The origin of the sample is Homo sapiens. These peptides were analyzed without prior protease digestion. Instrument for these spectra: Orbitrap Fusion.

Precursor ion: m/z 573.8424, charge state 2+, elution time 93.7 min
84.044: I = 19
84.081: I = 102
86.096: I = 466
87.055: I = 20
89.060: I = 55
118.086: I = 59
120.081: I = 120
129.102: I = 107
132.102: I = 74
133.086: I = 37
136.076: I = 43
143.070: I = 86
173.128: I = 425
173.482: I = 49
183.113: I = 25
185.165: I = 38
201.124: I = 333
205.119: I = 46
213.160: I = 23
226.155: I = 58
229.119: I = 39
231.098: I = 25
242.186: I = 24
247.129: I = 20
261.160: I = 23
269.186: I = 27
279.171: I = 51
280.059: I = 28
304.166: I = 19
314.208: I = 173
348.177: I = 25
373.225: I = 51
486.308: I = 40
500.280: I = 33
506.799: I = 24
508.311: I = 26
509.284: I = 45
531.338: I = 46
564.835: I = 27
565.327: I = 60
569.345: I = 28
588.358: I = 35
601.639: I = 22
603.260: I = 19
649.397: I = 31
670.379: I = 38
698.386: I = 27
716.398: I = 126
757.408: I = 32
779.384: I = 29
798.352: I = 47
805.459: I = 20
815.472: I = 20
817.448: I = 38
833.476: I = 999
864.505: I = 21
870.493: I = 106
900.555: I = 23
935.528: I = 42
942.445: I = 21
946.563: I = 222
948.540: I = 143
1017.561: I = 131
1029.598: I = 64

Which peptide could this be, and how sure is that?
SLIPKFLTEV (secure, 99%)

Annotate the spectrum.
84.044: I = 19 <immonium E-H2O>
84.081: I = 102 <immonium K-NH3>
86.096: I = 466 <immonium L/I>
87.055: I = 20 <unassigned>
89.060: I = 55 <unassigned>
118.086: I = 59 <y_1+>
120.081: I = 120 <immonium F>
129.102: I = 107 <unassigned>
132.102: I = 74 <unassigned>
133.086: I = 37 <unassigned>
136.076: I = 43 <unassigned>
143.070: I = 86 <unassigned>
173.128: I = 425 <a_2+>
173.482: I = 49 <unassigned>
183.113: I = 25 <b_2-H2O+>
185.165: I = 38 <unassigned>
201.124: I = 333 <b_2+>
205.119: I = 46 <unassigned>
213.160: I = 23 <unassigned>
226.155: I = 58 <int. PK>
229.119: I = 39 <y_2-H2O+>
231.098: I = 25 <int. TE>
242.186: I = 24 <unassigned>
247.129: I = 20 <y_2+>
261.160: I = 23 <int. FL>
269.186: I = 27 <unassigned>
279.171: I = 51 <unassigned>
280.059: I = 28 <unassigned>
304.166: I = 19 <unassigned>
314.208: I = 173 <b_3+>
348.177: I = 25 <y_3+>
373.225: I = 51 <int. PKF>
486.308: I = 40 <int. IPKF>
500.280: I = 33 <unassigned>
506.799: I = 24 <unassigned>
508.311: I = 26 <unassigned>
509.284: I = 45 <unassigned>
531.338: I = 46 <unassigned>
564.835: I = 27 <prec-H2O++>
565.327: I = 60 <prec-NH3++>
569.345: I = 28 <unassigned>
588.358: I = 35 <unassigned>
601.639: I = 22 <unassigned>
603.260: I = 19 <unassigned>
649.397: I = 31 <unassigned>
670.379: I = 38 <unassigned>
698.386: I = 27 <unassigned>
716.398: I = 126 <int. PKFLTE>
757.408: I = 32 <unassigned>
779.384: I = 29 <unassigned>
798.352: I = 47 <unassigned>
805.459: I = 20 <unassigned>
815.472: I = 20 <y_7-H2O+>
817.448: I = 38 <unassigned>
833.476: I = 999 <y_7+>
864.505: I = 21 <unassigned>
870.493: I = 106 <unassigned>
900.555: I = 23 <b_8+>
935.528: I = 42 <unassigned>
942.445: I = 21 <unassigned>
946.563: I = 222 <y_8+>
948.540: I = 143 <unassigned>
1017.561: I = 131 <unassigned>
1029.598: I = 64 <b_9+>

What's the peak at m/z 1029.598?
The ion b_9+ gives the peak at m/z 1029.598; it corresponds to the first 9 residues (SLIPKFLTE), charge 1+.

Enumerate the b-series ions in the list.
b2, b3, b8 and b9.